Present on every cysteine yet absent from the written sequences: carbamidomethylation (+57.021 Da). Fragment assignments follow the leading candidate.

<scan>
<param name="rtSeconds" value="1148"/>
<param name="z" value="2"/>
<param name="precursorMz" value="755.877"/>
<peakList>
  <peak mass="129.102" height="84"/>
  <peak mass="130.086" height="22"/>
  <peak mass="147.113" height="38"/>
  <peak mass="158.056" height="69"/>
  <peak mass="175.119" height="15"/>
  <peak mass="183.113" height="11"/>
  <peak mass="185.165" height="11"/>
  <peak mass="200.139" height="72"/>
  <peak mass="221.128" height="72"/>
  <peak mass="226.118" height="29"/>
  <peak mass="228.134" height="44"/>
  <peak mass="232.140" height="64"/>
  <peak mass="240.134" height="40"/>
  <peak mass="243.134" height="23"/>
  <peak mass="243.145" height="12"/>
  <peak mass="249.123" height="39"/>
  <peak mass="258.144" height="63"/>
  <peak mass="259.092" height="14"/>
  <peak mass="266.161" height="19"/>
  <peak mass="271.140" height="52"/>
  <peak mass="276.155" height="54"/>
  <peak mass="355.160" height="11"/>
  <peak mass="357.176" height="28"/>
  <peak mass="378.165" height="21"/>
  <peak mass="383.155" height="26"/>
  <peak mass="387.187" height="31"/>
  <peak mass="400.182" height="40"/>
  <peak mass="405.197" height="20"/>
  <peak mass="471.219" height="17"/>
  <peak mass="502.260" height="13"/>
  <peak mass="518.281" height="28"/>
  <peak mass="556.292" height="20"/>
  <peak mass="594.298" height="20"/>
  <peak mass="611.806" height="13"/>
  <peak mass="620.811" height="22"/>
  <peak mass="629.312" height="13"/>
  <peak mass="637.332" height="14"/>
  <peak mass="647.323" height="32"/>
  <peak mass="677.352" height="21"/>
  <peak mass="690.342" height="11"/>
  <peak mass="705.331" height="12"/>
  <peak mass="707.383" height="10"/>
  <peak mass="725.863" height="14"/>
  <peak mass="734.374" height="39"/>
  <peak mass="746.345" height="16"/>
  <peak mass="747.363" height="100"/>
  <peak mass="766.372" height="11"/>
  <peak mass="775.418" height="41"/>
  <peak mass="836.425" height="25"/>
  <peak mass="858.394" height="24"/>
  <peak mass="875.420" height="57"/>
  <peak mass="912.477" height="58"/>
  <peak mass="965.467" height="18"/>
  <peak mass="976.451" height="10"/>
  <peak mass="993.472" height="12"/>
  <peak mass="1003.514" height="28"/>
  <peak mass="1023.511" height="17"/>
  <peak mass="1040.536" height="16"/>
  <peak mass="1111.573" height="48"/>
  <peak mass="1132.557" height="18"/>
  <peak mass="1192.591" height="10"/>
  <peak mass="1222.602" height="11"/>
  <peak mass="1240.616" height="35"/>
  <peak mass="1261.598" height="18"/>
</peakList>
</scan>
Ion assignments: y1 +K = 147.11; y2 +E = 276.16; y3 +E = 405.20; y4 +L = 518.28; y5 +E = 647.32; y6 +K = 775.42; y7 +H = 912.48; y8 +Q = 1040.54; y9 +A = 1111.57; y9 2+ = 556.29; y10 +E = 1240.62; y10 2+ = 620.81; y11 2+ +L = 677.35; b1 +(carb)-N = 158.06; b2 +L = 271.14; b3 +E = 400.18; b4 +A = 471.22; b8 = 993.47; y1-H2O = 129.10; y1-NH3 = 130.09; y2-H2O = 258.14; y3-H2O = 387.19; y5-H2O = 629.31; y8-NH3 = 1023.51; y10-H2O = 1222.60; y10-H2O 2+ = 611.81; b3-NH3 = 383.16; b8-NH3 = 976.45; a2 = 243.15; p-NH3 2+ = 747.36; LE internal = 243.13; EE internal = 259.09; HK internal = 266.16
Rank 1: (carb)-NLEAQHKELEEK
Match confidence: 99%
Modifications: carbamylation on the N-terminus
Formula: C63H103N19O24
Intensity explained: 57%
Bond coverage: 11 of 11
Protein match: Septin-7 (SEPTIN7, Q16181)
Protein positions: 389-400
Taxon: Homo sapiens
Precursor neutral mass: 1509.739 Da

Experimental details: The sample analysed here came from Homo sapiens. Sample conditions: clinical group: histologically normal; time: fetal; material: testis; extract: basic reversed-phase peptide fractionation; method: basic reversed-phase fractionation, LTQ Orbitrap Elite; fraction: 02. Digested with trypsin. Fragmentation used: HCD.